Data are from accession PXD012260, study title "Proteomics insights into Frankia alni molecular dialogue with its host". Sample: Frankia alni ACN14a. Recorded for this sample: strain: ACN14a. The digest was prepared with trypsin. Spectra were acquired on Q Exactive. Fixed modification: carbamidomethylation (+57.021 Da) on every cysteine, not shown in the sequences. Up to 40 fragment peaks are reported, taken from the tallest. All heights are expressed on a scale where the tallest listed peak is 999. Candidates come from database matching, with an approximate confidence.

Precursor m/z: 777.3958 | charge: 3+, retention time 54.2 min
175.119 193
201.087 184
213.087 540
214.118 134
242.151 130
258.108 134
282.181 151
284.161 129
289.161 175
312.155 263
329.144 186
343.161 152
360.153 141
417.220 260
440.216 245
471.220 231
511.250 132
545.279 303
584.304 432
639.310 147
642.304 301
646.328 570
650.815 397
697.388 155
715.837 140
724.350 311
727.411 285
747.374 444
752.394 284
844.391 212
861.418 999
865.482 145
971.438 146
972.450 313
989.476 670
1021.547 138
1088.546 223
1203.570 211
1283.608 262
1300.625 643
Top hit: AAAEQIISVFPDVQNTTQQNR [99%]
Modified residues: none
Elemental formula: C99H160N30O35
Mass error: -0.3 ppm
Matched intensity: 87%
Organism: Frankia alni
Measured neutral mass: 2329.166 Da
Peak labels: 175.12 (y1); 201.09 (internal AE); 213.09 (internal PD); 214.12 (b3); 242.15 (internal QI); 258.11 (internal EQ); 289.16 (y2); 312.16 (internal PDV); 329.14 (internal AEQ); 343.16 (b4); 360.15 (internal FPD); 417.22 (y3); 440.22 (internal PDVQ); 471.22 (b5); 545.28 (y4); 584.30 (b6); 642.30 (y11-17^2+); 646.33 (y5); 650.82 (y11^2+); 697.39 (b7); 715.84 (y12-17^2+); 724.35 (y12^2+); 747.37 (y6); 844.39 (y7-17); 861.42 (y7); 865.48 (b9-18); 972.45 (y8-17); 989.48 (y8); 1088.55 (y9); 1203.57 (y10); 1283.61 (y11-17); 1300.63 (y11)